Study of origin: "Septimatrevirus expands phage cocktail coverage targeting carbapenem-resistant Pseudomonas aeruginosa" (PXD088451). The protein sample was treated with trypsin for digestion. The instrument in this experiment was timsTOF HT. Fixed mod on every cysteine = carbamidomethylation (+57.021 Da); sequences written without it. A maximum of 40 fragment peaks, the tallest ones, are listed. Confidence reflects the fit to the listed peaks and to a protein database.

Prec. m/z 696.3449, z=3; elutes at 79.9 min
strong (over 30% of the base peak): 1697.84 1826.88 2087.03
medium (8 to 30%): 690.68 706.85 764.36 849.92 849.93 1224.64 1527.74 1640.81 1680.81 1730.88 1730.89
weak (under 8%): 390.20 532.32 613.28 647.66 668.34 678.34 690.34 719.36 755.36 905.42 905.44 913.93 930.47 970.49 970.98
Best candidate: FLEGLDGMDNAAHTVLLDR
Match probability: 90%
Formula: C90H143N25O30S; Monoisotopic mass: 2086.0153 Da; Bonds covered: 8 of 18; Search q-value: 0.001; Neutral mass: 2086.013 Da; Order not fixed by the main ion series: D9-R19
Peaks accounted for:
1224.64	y11
678.34	y12²⁺
706.85	y13²⁺
1527.74	y14
764.36	y14²⁺
1640.81	y15
1697.84	y16
1826.88	y17
913.93	y17²⁺
970.49	y18²⁺
390.20	b3
755.36	y14-H2O²⁺
1680.81	y16-NH3
905.42	y17-NH3²⁺
690.34	p-H2O³⁺
690.68	p-NH3³⁺
2087.03	p